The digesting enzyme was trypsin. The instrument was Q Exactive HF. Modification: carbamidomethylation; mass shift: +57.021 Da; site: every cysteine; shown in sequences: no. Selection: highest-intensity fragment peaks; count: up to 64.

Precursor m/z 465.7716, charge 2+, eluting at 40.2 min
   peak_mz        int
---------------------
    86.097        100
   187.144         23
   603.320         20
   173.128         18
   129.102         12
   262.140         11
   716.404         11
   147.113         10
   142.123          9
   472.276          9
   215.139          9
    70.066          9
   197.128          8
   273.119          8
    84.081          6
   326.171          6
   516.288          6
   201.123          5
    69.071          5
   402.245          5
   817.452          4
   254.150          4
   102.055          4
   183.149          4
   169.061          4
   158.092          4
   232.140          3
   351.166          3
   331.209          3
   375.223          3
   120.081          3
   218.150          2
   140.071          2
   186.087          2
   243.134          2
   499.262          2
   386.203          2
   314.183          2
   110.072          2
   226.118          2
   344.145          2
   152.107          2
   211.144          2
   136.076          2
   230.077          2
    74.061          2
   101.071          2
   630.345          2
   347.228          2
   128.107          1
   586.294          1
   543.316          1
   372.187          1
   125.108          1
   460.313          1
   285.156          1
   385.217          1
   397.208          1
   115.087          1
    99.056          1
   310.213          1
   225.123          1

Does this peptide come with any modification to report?
None.

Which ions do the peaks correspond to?
232.140 y2
331.209 y3
402.245 y4
516.288 y5
603.320 y6
716.404 y7
817.452 y8
215.139 b2
158.092 y1-NH3
314.183 y3-NH3
385.217 y4-NH3
499.262 y5-NH3
586.294 y6-NH3
197.128 b2-H2O
310.213 b3-H2O
187.144 a2
173.128 internal IS-CO
186.087 internal NA
201.123 internal IS
273.119 internal SNA
285.156 internal NAV
372.187 internal SNAV
386.203 internal ISNA
74.061 imm(T)
86.097 imm(L/I)

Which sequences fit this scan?
ITISNAVGR (99%)

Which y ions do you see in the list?
y2, y3, y4, y5, y6, y7 and y8.

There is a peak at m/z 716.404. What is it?
Peak m/z 716.404 -> y7: the last 7 residues (ISNAVGR), charge 1+.

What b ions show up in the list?
b2.

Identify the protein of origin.
Ribosome-associated molecular chaperone SSB2 (SSB2, P40150), residues 505 to 513 (other genes whose proteins hold it: 1).